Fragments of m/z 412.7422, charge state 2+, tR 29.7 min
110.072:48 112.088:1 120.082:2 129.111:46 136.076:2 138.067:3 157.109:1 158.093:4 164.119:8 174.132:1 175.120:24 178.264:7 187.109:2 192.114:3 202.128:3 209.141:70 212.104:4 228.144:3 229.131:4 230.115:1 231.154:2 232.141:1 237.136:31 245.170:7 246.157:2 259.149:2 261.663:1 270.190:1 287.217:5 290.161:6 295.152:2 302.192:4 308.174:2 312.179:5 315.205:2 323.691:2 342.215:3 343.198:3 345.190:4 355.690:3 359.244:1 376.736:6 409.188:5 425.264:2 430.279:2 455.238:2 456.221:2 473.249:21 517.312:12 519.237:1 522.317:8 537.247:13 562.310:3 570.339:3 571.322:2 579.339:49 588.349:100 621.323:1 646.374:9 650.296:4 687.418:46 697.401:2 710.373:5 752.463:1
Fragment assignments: 175.120 [y1+ +R], 246.157 [y2+ +A], 359.244 [y3+ +L], 430.279 [y4+ +A], 517.312 [y5+ +S], 588.349 [y6+ +A], 687.418 [y7+ +V], 237.136 [b2+ +HV], 308.174 [b3+ +A], 157.109 [y1-H2O+], 158.093 [y1-NH3+], 229.131 [y2-NH3+], 342.215 [y3-NH3+], 570.339 [y6-H2O+], 571.322 [y6-NH3+], 290.161 [b3-H2O+], 209.141 [a2+], 212.104 [int(ASA-H2O)], 230.115 [int(ASA)], 343.198 [int(ASAL)], 110.072 [immonium H], 112.088 [immonium R-NH3]
Assignment: HVASALAR
Conf.: 0.99
Molecular formula: C35H61N13O10
Calculated monoisotopic mass: 823.4664 Da
Error: +4.1 ppm
Bond coverage: 7 of 7
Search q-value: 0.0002
Source protein: Probable nucleoside-diphosphate-sugar epimerase protein (RHE_CH00760, Q2KC62)
Location: 12-19

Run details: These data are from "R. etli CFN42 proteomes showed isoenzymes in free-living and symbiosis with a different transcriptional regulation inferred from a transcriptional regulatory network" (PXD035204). Organism: Rhizobium etli CFN 42. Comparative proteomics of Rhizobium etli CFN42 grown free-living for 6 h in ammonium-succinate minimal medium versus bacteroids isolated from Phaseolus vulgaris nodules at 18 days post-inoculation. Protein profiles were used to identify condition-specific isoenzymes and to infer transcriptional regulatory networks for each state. Recorded for this sample: strain: CFN42; material: bacteroids from root nodules; setting: symbiosis with Phaseolus vulgaris; time: 18 days post-inoculation. Protein digestion was performed with trypsin. The instrument was LTQ, and the fragmentation method was HCD.